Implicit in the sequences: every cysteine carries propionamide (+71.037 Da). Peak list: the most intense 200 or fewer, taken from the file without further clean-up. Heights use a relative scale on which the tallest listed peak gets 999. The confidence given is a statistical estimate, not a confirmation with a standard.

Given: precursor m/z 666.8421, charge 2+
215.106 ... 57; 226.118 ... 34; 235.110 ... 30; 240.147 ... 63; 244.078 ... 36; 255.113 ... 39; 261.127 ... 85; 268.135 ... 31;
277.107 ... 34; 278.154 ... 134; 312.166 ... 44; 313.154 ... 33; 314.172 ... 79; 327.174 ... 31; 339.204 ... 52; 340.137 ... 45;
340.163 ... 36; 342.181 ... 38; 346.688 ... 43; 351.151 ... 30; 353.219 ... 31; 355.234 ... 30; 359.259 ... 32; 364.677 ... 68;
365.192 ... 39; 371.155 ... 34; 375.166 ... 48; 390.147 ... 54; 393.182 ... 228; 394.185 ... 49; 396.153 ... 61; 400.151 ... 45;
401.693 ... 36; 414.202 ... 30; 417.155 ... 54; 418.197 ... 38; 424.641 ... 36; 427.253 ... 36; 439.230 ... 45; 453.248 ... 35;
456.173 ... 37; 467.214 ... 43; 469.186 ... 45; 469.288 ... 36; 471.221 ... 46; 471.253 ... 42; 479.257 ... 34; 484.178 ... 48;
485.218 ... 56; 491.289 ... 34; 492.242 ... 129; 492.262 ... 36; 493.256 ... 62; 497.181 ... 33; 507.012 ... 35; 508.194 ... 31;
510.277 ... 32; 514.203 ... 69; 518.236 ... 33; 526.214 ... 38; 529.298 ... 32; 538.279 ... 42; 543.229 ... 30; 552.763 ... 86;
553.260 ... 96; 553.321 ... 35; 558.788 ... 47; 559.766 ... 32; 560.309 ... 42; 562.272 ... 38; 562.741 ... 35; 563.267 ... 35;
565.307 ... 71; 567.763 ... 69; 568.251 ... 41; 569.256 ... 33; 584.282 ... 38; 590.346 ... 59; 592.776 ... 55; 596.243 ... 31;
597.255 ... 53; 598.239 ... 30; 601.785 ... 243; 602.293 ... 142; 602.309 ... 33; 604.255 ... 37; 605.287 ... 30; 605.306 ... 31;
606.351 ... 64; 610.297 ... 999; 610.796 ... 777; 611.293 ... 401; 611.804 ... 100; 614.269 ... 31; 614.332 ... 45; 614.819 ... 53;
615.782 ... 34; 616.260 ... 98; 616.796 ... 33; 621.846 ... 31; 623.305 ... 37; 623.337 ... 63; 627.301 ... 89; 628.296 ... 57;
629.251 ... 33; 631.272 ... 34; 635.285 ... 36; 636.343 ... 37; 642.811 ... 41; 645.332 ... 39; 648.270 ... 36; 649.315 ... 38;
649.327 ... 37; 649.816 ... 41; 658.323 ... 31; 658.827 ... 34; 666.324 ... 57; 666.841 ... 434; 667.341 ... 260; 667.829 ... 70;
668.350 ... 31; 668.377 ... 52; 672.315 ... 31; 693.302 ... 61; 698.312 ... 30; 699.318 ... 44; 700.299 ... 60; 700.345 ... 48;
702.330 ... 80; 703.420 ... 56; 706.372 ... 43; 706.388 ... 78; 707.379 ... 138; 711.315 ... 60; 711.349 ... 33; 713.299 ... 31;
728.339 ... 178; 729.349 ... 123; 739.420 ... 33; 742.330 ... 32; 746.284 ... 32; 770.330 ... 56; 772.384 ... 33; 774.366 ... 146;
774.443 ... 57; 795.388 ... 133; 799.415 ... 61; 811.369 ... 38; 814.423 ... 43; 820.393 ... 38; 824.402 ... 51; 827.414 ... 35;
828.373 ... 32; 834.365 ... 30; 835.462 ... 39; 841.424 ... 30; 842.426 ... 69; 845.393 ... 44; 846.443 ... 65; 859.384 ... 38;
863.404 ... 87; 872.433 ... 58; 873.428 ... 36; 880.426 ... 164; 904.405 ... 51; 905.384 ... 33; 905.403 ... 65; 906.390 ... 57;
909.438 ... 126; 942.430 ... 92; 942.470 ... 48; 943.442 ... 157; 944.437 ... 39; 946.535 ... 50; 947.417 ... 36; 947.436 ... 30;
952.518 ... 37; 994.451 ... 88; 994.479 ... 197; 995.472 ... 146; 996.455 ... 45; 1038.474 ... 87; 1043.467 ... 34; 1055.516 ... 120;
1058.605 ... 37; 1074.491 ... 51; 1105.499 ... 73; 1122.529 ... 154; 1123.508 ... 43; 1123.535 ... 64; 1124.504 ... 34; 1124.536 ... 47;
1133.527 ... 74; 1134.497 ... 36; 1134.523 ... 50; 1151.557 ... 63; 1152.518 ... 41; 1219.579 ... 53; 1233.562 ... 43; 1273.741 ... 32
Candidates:
- LPQNCTLVDMK [99%]
Modified residues: only the fixed ones
Formula: C56H97N15O18S2
Calculated mass: 1331.6577 Da
Mass error: +8.9 ppm
Share of listed intensity explained: 44%
From protein: Bifunctional phosphoribosylaminoimidazole carboxylase/phosphoribosylaminoimidazole succinocarboxamide synthetase (PAICS, P22234)
Organism: Homo sapiens
Observed mass: 1331.670 Da
Termini: one end was not made by the enzyme
Order not shown by the fragments: M10-K11
Peaks accounted for: 226.118 [int PQ], 261.127 [y2-NH3+], 278.154 [y2+], 339.204 [b3+], 340.163 [int PQN], 375.166 [y3-H2O+], 390.147 [int NCT], 393.182 [y3+], 394.185 [y3+ isotope], 417.155 [int QNC], 453.248 [b4+], 492.242 [y4+], 552.763 [y9-H2O++], 553.260 [y9-NH3++], 601.785 [y10-NH3++], 610.297 [y10++], 610.796 [y10++ isotope], 611.293 [y10++ 2nd isotope], 627.301 [b5+], 658.323 [precursor-NH3++], 658.827 [precursor-NH3++ isotope], 666.841 [precursor++], 667.341 [precursor++ isotope], 700.345 [a6+], 706.388 [y6+], 711.315 [b6-NH3+], 728.339 [b6+], 729.349 [b6+ isotope], 824.402 [b7-NH3+], 841.424 [b7+], 863.404 [y7-NH3+], 880.426 [y7+], 994.479 [y8+], 1038.474 [b9-NH3+], 1055.516 [b9+], 1105.499 [y9-NH3+], 1122.529 [y9+], 1123.535 [y9+ isotope], 1124.536 [y9+ 2nd isotope], 1219.579 [y10+]

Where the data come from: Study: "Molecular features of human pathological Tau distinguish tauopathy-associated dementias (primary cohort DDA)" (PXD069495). Organism(s): Homo sapiens. Sample conditions: material: cerebral cortex; clinical group: Alzheimer disease; extract: sarkosyl-insoluble fraction. Cleaved with trypsin. Spectra from timsTOF Pro.